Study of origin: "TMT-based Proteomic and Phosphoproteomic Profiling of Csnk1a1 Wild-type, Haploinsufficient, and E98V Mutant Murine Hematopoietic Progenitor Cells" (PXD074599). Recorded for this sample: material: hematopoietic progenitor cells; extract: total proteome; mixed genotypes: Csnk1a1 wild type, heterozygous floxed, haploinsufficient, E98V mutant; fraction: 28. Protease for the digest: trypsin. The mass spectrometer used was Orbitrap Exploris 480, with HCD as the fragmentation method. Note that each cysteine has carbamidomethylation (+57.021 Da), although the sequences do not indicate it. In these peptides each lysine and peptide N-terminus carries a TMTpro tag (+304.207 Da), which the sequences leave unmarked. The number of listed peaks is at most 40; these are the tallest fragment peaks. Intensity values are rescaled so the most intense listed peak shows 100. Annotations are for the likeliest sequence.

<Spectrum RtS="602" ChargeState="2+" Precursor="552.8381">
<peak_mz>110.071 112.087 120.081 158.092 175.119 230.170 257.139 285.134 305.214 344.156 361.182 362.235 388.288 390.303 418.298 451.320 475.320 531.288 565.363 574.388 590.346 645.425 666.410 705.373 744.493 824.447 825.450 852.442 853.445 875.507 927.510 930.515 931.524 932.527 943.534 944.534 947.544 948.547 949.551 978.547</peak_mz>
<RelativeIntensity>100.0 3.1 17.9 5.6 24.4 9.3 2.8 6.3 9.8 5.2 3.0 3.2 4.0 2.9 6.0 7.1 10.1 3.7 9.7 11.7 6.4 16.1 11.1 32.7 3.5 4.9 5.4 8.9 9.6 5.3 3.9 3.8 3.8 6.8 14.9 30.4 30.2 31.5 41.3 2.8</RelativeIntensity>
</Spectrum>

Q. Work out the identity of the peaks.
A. 175.119 [y1]; 361.182 [y3]; 531.288 [y5]; 362.235 [b1]; 475.320 [b2]; 574.388 [b3]; 645.425 [b4]; 744.493 [b5]; 158.092 [y1-NH3]; 344.156 [y3-NH3]; 257.139 [y5-H2O++]; 112.087 [immonium R-NH3]; 305.214 [intact tag]

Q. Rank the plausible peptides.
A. GLVAVGER (prob. 0.99)